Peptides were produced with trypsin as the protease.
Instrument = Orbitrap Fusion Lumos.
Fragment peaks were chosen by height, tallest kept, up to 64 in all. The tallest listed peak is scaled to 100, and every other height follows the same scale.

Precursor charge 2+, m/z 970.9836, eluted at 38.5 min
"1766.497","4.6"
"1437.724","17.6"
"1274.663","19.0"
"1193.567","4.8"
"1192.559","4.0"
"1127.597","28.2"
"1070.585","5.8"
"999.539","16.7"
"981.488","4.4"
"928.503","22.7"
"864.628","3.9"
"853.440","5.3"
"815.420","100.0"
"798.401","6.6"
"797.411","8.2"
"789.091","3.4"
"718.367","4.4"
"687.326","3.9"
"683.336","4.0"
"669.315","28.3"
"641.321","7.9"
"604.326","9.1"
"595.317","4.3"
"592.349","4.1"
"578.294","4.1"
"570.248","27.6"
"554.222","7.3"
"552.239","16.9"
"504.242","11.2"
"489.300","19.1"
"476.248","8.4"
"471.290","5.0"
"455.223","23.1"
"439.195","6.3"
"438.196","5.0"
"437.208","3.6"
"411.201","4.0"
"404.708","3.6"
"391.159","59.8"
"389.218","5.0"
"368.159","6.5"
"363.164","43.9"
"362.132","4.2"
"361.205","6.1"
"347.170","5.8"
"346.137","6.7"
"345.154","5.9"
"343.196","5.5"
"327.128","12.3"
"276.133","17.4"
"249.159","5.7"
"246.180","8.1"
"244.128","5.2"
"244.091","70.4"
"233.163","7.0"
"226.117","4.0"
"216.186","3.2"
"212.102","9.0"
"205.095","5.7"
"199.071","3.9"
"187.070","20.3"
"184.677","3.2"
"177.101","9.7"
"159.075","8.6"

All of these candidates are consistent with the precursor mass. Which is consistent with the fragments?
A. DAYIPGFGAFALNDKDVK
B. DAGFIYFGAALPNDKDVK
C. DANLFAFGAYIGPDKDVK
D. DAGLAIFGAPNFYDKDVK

B, that is, DAGFIYFGAALPNDKDVK. Ion types: b and y; matched: 6 for A, 16 for B, 5 for C and 6 for D.

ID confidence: high
Interpreted peaks:
| m/z | ion |
|---|---|
| 246.18 | y2 |
| 361.21 | y3 |
| 489.30 | y4 |
| 604.33 | y5 |
| 718.37 | y6 |
| 815.42 | y7 |
| 928.50 | y8 |
| 999.54 | y9 |
| 1070.59 | y10 |
| 1127.60 | y11 |
| 1274.66 | y12 |
| 1437.72 | y13 |
| 187.07 | b2 |
| 244.09 | b3 |
| 391.16 | b4 |
| 504.24 | b5 |
| 343.20 | y3-H2O |
| 471.29 | y4-H2O |
| 797.41 | y7-H2O |
| 798.40 | y7-NH3 |
| 159.08 | a2 |
| 363.16 | a4 |
| 476.25 | a5 |
| 177.10 | internal-GF-CO |
| 205.10 | internal-GF |
| 212.10 | internal-PN |
| 244.13 | internal-DK |
| 276.13 | internal-AGF |
| 327.13 | internal-PND |
| 347.17 | internal-FGAA |
| 368.16 | internal-YFG |
| 389.22 | internal-AGFI |
| 439.20 | internal-YFGA |
| 455.22 | internal-PNDK |
| 570.25 | internal-PNDKD |
| 669.32 | internal-PNDKDV |